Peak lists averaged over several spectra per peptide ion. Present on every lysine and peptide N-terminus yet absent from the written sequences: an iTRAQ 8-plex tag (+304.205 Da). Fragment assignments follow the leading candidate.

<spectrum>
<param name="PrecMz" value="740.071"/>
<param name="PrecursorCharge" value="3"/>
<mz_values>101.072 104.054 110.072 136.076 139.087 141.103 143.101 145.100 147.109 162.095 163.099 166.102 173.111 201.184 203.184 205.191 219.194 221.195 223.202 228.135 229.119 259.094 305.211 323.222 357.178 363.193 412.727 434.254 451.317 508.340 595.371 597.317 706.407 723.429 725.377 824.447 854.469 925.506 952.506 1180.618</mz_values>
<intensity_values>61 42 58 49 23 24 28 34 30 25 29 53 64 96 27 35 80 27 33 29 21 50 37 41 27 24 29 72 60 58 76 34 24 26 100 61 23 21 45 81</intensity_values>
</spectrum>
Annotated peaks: y1 = 451.317; y2 = 508.340; y3 = 595.371; y4 = 723.429; y5 = 854.469; y6 = 925.506; b1 = 434.254; b2 = 597.317; b3 = 725.377; b4 = 824.447; b5 = 952.506; b7 = 1180.618; y4-NH3 = 706.407; int QV = 228.135; int LD = 229.119; int QLD = 357.178; Imm-Q = 101.072; Imm-M = 104.054; Imm-Y = 136.076; tag ion = 305.211
Suggested sequence: EYQVQLDIAMQSGK, probability 0.99
Modified residues: only the fixed ones
Elemental formula: C83[13C]14H160N24[15N]2O30S
Matched intensity: 54%
Bond coverage: 12 of 13
From protein: Elongation factor Ts (tsf, P0A6P1)
Residues: 194-207
Order not fixed by the main ion series: L6-D7

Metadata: The sample was sourced from Escherichia coli. Spectra were acquired by HCD fragmentation.